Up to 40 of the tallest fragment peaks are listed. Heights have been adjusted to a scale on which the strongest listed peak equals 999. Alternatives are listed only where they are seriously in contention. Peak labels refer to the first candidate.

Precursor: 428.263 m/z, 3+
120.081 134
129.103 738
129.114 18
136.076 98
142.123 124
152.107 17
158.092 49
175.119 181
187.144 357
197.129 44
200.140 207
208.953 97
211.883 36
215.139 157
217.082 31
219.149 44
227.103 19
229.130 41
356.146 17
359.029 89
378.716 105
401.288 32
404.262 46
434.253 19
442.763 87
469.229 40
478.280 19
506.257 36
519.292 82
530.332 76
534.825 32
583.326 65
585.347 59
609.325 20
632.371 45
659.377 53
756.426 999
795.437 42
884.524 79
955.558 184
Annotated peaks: 175.12 y(1)+ +R, 401.29 y(3)+ +II, 530.33 y(4)+ +E, 659.38 y(5)+ +E, 756.43 y(6)+ +P, 378.72 y(6)++, 884.52 y(7)+ +K, 442.76 y(7)++, 955.56 y(8)+ +A, 478.28 y(8)++, 534.83 y(9)++ +I, 585.35 y(10)++ +T, 215.14 b(2)+ +IT, 158.09 y(1)-NH3+, 434.25 y(7)-NH3++, 197.13 b(2)-H2O+, 187.14 a(2)+, 200.14 int(AK), 227.10 int(PE), 356.15 int(PEE), 469.23 int(PEEI), 129.11 immonium R
Best hit: ITIAKPEEIIR, 0.99
Explained intensity: 61% | Protein: Cobalt-precorrin-6Y C(5)-methyltransferase (Cobalt-precorrin-6 methyltransferase) (Cobalt-precorrin-6Y methylase) (cbiE, Q180S5) | Location: 177-187 | Protein's organism: Clostridioides difficile | Precursor neutral mass: 1281.767 Da
Looks chimeric with: EVKPFVTDYIDKTR, charge 4, m/z 428.48; its peaks: 404.26 y(3)+, 519.29 y(4)+, 632.37 y(5)+, 795.44 y(6)+

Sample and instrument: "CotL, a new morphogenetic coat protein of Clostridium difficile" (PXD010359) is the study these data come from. The sample is from Clostridioides difficile 630. Experimental condition: strain: 630; material: spores; extract: total spore proteins, urea 8 M. Enzymatic digestion was performed using trypsin. Setup: Q Exactive HF, HCD.